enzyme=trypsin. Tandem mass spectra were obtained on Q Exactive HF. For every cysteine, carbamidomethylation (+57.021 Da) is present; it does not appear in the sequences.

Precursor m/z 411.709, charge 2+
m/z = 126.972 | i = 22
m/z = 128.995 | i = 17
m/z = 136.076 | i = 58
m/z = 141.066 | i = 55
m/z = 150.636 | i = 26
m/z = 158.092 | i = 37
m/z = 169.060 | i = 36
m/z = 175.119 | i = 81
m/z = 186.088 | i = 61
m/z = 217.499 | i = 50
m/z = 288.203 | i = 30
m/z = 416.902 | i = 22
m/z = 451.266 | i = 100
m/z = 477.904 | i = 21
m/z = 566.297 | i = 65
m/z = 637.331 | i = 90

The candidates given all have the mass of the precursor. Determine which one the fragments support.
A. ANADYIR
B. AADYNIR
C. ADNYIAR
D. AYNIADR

Choose A, ANADYIR.

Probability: 0.99
Assignments: {"y3": 451.266, "y5": 637.331, "y1": 175.119, "y4": 566.297, "b2": 186.088, "Imm-Y": 136.076, "a2": 158.092, "b2-NH3": 169.060, "y2": 288.203}